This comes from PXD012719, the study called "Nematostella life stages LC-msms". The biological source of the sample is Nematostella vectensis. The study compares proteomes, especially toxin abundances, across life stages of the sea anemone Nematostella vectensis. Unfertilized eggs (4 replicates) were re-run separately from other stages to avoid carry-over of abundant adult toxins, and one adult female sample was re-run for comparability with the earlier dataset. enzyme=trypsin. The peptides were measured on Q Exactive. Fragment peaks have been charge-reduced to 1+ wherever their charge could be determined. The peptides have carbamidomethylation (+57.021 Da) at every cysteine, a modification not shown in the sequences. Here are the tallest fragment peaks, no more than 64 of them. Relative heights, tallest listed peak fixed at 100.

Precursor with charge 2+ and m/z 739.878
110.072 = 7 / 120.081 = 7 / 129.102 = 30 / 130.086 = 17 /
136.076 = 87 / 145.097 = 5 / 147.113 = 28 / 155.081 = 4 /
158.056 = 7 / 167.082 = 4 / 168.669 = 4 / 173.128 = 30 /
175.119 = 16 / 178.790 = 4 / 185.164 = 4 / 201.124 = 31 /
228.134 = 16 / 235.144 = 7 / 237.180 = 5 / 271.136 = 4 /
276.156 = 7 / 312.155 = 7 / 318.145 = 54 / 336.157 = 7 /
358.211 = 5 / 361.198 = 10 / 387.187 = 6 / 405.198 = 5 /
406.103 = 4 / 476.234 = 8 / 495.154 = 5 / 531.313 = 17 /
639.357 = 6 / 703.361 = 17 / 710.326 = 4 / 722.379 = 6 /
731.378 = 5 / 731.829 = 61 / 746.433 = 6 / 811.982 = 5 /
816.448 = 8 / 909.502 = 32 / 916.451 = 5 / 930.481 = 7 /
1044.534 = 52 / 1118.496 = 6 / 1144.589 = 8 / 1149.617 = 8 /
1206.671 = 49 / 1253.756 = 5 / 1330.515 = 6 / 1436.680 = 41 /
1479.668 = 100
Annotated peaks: 129.10 [y1-H2O]; 130.09 [y1-NH3]; 136.08 [imm Y]; 145.10 [a2]; 147.11 [y1]; 155.08 [b2-H2O]; 276.16 [y2]; 318.15 [b3-H2O]; 336.16 [b3]; 387.19 [y3-H2O]; 405.20 [y3]; 476.23 [y4]; 703.36 [y6]; 816.45 [y7]; 930.48 [y8]; 1044.53 [y9]
What it could be:
1) ATYVNNLNIAEEK, probability 0.99
Modifications: none | Theoretical neutral mass: 1477.7413 Da | Intensity explained: 38% | Backbone bonds with an ion: 9 of 12 | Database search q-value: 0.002 | Source protein: Superoxide dismutase (NEMVEDRAFT_v1g236349, A7RHP7) | Position in protein: 55-67 | Protein's organism: Nematostella vectensis | Observed mass: 1477.741 Da | Peptide ends: one end was not made by the enzyme | Order not shown by the fragments: A1-Y3, N8-I9